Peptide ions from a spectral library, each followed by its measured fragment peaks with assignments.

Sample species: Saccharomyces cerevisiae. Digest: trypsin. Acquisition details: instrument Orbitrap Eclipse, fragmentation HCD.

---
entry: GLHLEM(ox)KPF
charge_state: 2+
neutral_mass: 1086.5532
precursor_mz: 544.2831
peaks:
- [181.627, 17.7]
- [181.646, 15.8]
- [183.112, 8.7]
- [199.178, 9.5]
- [200.139, 8.1]
- [201.122, 26.3]
- [213.032, 33.6]
- [229.117, 29.2]
- [232.344, 7.9]
- [249.158, 24.6]
- [251.148, 12.3]
- [260.196, 22.7]
- [263.138, 100.0, "y2+"]
- [276.136, 12.5]
- [290.161, 12.6, "b3-H2O+"]
- [299.686, 15.2]
- [308.171, 45.0, "b3+"]
- [381.218, 11.9]
- [391.235, 9.6, "y3+"]
- [421.255, 11.1, "b4+"]
- [427.230, 21.3, "y7-CH4SO++"]
- [427.737, 14.2]
- [459.231, 50.6, "y7++"]
- [512.284, 21.9, "p-CH4SO++"]
- [512.786, 24.7, "p-CH4SO++ M+1"]
- [526.769, 13.4]
- [538.263, 11.3, "y4+"]
- [550.301, 14.6, "b5+"]
- [613.235, 16.7]
- [628.375, 8.7]
- [640.307, 10.9]
- [646.374, 81.3]
- [647.387, 12.9]
- [655.319, 13.9]
- [697.327, 12.8, "b6+"]
- [743.393, 15.9]
- [761.404, 75.0]
- [780.394, 22.9, "y6+"]
- [811.329, 21.1]
- [825.419, 14.3, "b7+"]
- [826.424, 16.6]
- [853.440, 11.4]
- [874.474, 19.6]
Conf.: very high